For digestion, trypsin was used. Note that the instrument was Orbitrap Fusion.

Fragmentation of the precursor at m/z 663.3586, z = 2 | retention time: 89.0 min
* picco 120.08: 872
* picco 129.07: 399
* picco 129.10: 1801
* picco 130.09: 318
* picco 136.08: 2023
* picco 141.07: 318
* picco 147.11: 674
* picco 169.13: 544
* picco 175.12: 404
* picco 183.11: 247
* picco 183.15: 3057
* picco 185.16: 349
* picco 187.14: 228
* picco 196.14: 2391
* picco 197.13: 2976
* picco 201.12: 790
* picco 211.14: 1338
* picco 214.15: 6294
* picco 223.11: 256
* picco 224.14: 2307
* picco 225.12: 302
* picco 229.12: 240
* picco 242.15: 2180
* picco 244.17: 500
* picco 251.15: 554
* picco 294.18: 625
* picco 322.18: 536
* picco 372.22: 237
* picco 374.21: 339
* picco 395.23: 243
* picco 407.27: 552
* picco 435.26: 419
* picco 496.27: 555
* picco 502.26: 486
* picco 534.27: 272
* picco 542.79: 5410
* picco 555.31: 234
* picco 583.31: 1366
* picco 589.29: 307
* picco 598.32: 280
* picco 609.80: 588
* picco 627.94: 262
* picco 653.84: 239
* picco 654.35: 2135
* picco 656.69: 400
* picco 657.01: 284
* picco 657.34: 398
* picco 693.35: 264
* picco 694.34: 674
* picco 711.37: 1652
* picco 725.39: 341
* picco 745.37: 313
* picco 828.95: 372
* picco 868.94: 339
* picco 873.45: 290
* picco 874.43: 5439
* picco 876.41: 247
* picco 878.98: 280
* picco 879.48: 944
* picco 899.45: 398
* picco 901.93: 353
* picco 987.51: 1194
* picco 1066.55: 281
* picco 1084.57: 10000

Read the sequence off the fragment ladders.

A precursor at m/z 663.3586 with charge 2+ means a neutral mass of 1324.703 Da.

y series, read from the C-terminus, beginning at water plus a proton (19.018):
y1 147.11: +128.09 = K
y2 294.18: +147.07 = F
y3 395.23: +101.05 = T
y4 496.27: +101.04 = T
y5 583.31: +87.04 = S
y6 711.37: +128.06 = Q
y7 874.43: +163.06 = Y
y8 987.51: +113.08 = L/I
y9 1084.57: +97.06 = P
Gap from the last y ion to MH+: 241.14 = a gap that could be L/I + Q

Result: <gap 241.14>PLYQSTTFK, incomplete where a mass is shown. Any L could be I.

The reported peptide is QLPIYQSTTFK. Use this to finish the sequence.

QL accounts for the 241.14 gap (calc. 241.143).
The peptide's calculated mass is 1324.703 Da.

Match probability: 0.99
Fragment assignments:
imm(F) 120.08
y1-18 129.10
y1-17 130.09
imm(Y) 136.08
y1 147.11
LP-28 internal 183.15
LP internal 211.14
a2 214.15
b2-18 224.14
b2-17 225.12
b2 242.15
y2 294.18
b3-17 322.18
PIY internal 374.21
y3 395.23
b4-17 435.26
y4 496.27
PIYQ internal 502.26
y9-17^2 534.27
y9^2 542.79
y5 583.31
PIYQS internal 589.29
b5-17 598.32
p-18^2 654.35
y6-18 693.35
y6-17 694.34
y6 711.37
b6-18 725.39
y7 874.43
y8 987.51
y9-18 1066.55
y9 1084.57